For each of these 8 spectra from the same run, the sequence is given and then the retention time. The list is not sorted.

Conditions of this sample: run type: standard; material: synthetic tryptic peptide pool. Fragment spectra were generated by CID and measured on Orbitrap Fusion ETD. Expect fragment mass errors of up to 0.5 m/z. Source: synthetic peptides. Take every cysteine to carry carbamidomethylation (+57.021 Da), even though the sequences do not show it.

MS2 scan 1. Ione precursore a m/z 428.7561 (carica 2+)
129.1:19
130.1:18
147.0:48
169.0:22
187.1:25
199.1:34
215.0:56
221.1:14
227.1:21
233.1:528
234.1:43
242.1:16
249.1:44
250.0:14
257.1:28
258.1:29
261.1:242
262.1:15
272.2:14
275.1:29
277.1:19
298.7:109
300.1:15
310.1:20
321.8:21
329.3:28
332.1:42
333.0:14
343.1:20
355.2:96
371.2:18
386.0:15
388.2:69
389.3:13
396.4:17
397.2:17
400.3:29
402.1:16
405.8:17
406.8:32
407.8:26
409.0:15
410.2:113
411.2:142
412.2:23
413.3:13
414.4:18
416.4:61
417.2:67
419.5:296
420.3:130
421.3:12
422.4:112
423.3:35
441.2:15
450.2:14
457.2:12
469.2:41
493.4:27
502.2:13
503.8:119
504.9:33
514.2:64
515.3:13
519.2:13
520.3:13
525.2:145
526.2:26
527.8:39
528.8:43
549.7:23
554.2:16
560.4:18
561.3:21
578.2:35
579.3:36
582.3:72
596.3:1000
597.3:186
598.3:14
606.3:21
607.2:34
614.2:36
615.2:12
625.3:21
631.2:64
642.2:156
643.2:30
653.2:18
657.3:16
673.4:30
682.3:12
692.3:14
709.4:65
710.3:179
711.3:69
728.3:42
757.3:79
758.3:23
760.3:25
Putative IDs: {"FLAHIQK": "almost certain, 99%"}
Marked peaks: 147.0 = y1+; 233.1 = a2+; 257.1 = y2-H2O+; 258.1 = y2-NH3+; 261.1 = b2+; 275.1 = y2+; 298.7 = y5++; 332.1 = b3+; 355.2 = y6++; 388.2 = y3+; 389.3 = y3+ M+1; 419.5 = precursor-H2O++; 469.2 = b4+; 525.2 = y4+; 526.2 = y4+ M+1; 579.3 = y5-NH3+; 582.3 = b5+; 596.3 = y5+; 597.3 = y5+ M+1; 709.4 = y6+; 710.3 = b6+; 711.3 = b6+ M+1
Eluted at 20.7 min

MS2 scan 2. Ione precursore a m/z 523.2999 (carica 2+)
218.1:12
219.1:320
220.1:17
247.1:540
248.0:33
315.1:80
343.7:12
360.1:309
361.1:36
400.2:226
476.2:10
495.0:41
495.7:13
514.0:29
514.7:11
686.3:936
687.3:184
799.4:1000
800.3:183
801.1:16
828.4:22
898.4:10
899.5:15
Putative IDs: {"FVLPLEEAK": "almost certain, 99%"}
Marked peaks: 218.1 = y2+; 219.1 = a2+; 247.1 = b2+; 360.1 = b3+; 361.1 = b3+ M+1; 400.2 = y7++; 686.3 = y6+; 687.3 = y6+ M+1; 799.4 = y7+; 800.3 = y7+ M+1; 828.4 = b7+; 899.5 = b8+
Eluted at 42.1 min

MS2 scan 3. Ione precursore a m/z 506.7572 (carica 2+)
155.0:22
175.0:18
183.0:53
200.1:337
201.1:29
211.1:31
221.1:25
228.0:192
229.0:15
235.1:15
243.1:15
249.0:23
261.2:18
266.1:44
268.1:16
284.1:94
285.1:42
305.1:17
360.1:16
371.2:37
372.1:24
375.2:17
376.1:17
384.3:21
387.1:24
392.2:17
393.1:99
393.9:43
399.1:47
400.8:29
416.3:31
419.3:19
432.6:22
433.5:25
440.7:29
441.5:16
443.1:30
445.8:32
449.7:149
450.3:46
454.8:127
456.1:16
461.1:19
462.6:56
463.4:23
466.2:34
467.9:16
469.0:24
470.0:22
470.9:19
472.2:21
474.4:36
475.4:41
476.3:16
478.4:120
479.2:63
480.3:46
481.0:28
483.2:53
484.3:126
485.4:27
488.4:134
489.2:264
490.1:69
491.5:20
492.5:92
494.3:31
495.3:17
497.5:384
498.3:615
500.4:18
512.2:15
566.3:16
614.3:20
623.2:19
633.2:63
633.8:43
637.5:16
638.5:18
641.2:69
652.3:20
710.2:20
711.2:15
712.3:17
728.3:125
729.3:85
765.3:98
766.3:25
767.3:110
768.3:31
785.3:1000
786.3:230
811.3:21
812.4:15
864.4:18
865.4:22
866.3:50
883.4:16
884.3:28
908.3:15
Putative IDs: {"NLGSEIDHK": "almost certain, 99%"}
Marked peaks: 200.1 = a2+; 211.1 = b2-NH3+; 228.0 = b2+; 266.1 = y2-H2O+; 284.1 = y2+; 393.1 = y7++; 399.1 = y3+; 449.7 = y8++; 483.2 = b5-H2O+; 494.3 = y4-H2O+; 497.5 = precursor-H2O++; 641.2 = y5+; 710.2 = y6-H2O+; 728.3 = y6+; 767.3 = y7-H2O+; 785.3 = y7+; 786.3 = y7+ M+1; 866.3 = b8+
Eluted at 51.9 min

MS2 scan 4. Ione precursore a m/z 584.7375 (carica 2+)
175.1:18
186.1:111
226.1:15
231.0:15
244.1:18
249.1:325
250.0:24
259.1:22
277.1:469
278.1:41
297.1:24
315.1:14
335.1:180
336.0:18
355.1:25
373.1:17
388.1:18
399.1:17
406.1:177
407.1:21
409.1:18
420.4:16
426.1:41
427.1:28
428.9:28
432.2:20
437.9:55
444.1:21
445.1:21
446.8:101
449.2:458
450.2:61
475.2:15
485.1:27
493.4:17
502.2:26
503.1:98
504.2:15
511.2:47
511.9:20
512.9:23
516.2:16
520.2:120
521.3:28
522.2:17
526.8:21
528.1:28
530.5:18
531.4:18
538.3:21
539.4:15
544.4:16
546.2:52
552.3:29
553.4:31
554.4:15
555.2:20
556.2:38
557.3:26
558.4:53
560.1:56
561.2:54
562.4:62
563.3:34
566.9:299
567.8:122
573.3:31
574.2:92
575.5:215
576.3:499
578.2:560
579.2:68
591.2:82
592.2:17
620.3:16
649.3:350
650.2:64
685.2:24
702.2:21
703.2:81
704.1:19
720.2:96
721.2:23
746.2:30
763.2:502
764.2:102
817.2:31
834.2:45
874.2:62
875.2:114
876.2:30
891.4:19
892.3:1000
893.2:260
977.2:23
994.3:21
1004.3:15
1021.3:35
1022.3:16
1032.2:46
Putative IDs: {"FEENAENCR": "almost certain, 99%"}
Marked peaks: 249.1 = a2+; 259.1 = b2-H2O+; 277.1 = b2+; 335.1 = y2+; 406.1 = b3+; 407.1 = b3+ M+1; 446.8 = y7++; 449.2 = y3+; 450.2 = y3+ M+1; 502.2 = b4-H2O+; 503.1 = b4-NH3+; 504.2 = b4-NH3+ M+1; 511.2 = y8++; 520.2 = b4+; 521.3 = b4+ M+1; 560.1 = y4-H2O+; 573.3 = b5-H2O+; 574.2 = b5-NH3+; 575.5 = precursor-H2O++; 578.2 = y4+; 579.2 = y4+ M+1; 591.2 = b5+; 592.2 = b5+ M+1; 649.3 = y5+; 650.2 = y5+ M+1; 702.2 = b6-H2O+; 703.2 = b6-NH3+; 704.1 = b6-NH3+ M+1; 720.2 = b6+; 721.2 = b6+ M+1; 746.2 = y6-NH3+; 763.2 = y6+; 764.2 = y6+ M+1; 817.2 = b7-NH3+; 834.2 = b7+; 874.2 = y7-H2O+; 875.2 = y7-NH3+; 876.2 = y7-NH3+ M+1; 892.3 = y7+; 893.2 = y7+ M+1; 977.2 = b8-NH3+; 994.3 = b8+; 1021.3 = y8+; 1022.3 = y8+ M+1
Eluted at 14.5 min

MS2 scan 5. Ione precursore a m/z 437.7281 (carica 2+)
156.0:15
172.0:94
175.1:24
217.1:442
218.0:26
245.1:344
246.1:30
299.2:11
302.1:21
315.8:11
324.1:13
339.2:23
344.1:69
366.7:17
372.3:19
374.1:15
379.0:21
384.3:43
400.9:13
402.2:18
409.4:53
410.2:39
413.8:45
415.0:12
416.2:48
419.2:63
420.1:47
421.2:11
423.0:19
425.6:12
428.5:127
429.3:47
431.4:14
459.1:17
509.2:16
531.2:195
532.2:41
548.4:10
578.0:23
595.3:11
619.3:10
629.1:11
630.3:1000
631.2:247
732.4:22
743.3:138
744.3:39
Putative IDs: {"MLVDFLH": "almost certain, 98%"}
Marked peaks: 217.1 = a2+; 245.1 = b2+; 344.1 = b3+; 416.2 = y3+; 428.5 = precursor-H2O++; 531.2 = y4+; 532.2 = y4+ M+1; 630.3 = y5+; 631.2 = y5+ M+1; 743.3 = y6+; 744.3 = y6+ M+1
Eluted at 45.7 min

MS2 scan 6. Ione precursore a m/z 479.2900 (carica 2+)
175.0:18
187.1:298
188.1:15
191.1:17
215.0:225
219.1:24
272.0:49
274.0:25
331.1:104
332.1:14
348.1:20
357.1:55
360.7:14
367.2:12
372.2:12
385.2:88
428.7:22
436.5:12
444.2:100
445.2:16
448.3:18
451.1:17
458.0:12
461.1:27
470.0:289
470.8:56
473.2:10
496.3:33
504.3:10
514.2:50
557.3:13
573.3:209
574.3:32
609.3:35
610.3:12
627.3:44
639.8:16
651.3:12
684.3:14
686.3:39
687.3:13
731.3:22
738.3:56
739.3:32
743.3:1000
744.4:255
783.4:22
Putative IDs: {"TLGLELRGV": "almost certain, 99%"}
Marked peaks: 187.1 = a2+; 215.0 = b2+; 272.0 = b3+; 331.1 = y3+; 357.1 = a4+; 385.2 = b4+; 428.7 = y8++; 444.2 = y4+; 445.2 = y4+ M+1; 470.0 = precursor-H2O++; 496.3 = b5-H2O+; 514.2 = b5+; 573.3 = y5+; 574.3 = y5+ M+1; 609.3 = b6-H2O+; 610.3 = b6-H2O+ M+1; 627.3 = b6+; 686.3 = y6+; 687.3 = y6+ M+1; 743.3 = y7+; 744.4 = y7+ M+1; 783.4 = b7+
Eluted at 38.7 min

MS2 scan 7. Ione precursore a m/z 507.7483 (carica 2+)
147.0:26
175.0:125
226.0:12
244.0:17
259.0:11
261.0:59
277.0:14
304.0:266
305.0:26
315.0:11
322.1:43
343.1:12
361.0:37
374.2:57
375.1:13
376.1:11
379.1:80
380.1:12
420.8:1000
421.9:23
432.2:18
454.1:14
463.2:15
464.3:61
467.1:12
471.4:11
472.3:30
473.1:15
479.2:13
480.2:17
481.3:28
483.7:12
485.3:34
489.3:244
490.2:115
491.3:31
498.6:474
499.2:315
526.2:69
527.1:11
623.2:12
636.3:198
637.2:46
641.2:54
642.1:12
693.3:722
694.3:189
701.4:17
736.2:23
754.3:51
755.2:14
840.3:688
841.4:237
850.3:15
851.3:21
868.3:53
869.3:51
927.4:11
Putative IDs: {"SSFGFDINK": "almost certain, 99%"}
Marked peaks: 175.0 = b2+; 261.0 = y2+; 304.0 = b3-H2O+; 322.1 = b3+; 361.0 = b4-H2O+; 374.2 = y3+; 375.1 = y3+ M+1; 379.1 = b4+; 380.1 = b4+ M+1; 420.8 = y7++; 464.3 = y8++; 472.3 = y4-NH3+; 489.3 = y4+; 498.6 = precursor-H2O++; 526.2 = b5+; 527.1 = b5+ M+1; 636.3 = y5+; 637.2 = y5+ M+1; 641.2 = b6+; 642.1 = b6+ M+1; 693.3 = y6+; 694.3 = y6+ M+1; 736.2 = b7-H2O+; 754.3 = b7+; 755.2 = b7+ M+1; 840.3 = y7+; 841.4 = y7+ M+1; 851.3 = b8-NH3+; 868.3 = b8+
Eluted at 34.8 min

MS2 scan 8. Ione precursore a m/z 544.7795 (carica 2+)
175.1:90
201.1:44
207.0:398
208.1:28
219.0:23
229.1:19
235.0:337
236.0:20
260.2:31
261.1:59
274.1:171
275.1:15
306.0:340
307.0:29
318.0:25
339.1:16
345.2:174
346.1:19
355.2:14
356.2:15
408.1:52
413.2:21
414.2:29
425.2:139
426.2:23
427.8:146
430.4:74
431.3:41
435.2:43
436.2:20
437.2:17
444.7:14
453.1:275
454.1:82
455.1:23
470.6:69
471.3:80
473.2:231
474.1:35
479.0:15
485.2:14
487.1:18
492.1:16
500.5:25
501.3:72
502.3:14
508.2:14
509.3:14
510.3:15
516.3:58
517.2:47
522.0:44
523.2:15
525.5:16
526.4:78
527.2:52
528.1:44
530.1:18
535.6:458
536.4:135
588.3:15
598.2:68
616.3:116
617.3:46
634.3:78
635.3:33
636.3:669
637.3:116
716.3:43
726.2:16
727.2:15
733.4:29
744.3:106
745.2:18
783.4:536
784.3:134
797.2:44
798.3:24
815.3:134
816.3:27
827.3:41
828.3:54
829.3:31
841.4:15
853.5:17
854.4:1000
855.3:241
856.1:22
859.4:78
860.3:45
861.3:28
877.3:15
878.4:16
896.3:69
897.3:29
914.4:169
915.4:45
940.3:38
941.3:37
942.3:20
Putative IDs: {"SFAFYQAVR": "almost certain, 99%"}
Marked peaks: 175.1 = y1+; 207.0 = a2+; 235.0 = b2+; 274.1 = y2+; 306.0 = b3+; 345.2 = y3+; 425.2 = a4+; 427.8 = y7++; 435.2 = b4-H2O+; 453.1 = b4+; 454.1 = b4+ M+1; 473.2 = y4+; 474.1 = y4+ M+1; 535.6 = precursor-H2O++; 598.2 = b5-H2O+; 616.3 = b5+; 617.3 = b5+ M+1; 636.3 = y5+; 637.3 = y5+ M+1; 744.3 = b6+; 745.2 = b6+ M+1; 783.4 = y6+; 784.3 = y6+ M+1; 797.2 = b7-H2O+; 815.3 = b7+; 816.3 = b7+ M+1; 854.4 = y7+; 855.3 = y7+ M+1; 896.3 = b8-H2O+; 914.4 = b8+; 915.4 = b8+ M+1
Eluted at 37.2 min